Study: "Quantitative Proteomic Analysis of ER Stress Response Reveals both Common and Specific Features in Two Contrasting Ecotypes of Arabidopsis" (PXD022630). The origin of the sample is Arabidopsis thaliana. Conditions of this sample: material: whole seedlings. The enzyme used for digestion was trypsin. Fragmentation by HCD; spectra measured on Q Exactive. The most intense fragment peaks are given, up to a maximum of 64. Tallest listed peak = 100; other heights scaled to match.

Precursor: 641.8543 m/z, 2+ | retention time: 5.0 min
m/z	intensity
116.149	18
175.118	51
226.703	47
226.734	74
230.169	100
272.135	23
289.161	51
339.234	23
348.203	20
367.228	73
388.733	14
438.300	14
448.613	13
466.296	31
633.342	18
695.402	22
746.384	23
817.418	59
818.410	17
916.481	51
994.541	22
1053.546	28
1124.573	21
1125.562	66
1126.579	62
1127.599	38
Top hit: [TMT6plex]-HVAGTVAENR
Chance of being right: 99%
Mods: a TMT 6/10/11-plex tag on the N-terminus; Matched intensity: 62%; Bond coverage: 6 of 9; Precursor neutral mass: 1281.694 Da; Residues whose order the peaks leave open: G4-T5, V6-E8
Peak identities:
116.149	18	?
175.118	51	y1
226.703	47	?
226.734	74	?
230.169	100	cleaved tag
272.135	23	y2-17
289.161	51	y2
339.234	23	a1
348.203	20	b5^2
367.228	73	b1
388.733	14	b6-18^2
438.300	14	a2
448.613	13	?
466.296	31	b2
633.342	18	precursor-17^2
695.402	22	b5
746.384	23	y7
817.418	59	y8
818.410	17	y8 M+1
916.481	51	y9
994.541	22	b8
1053.546	28	?
1124.573	21	?
1125.562	66	?
1126.579	62	?
1127.599	38	?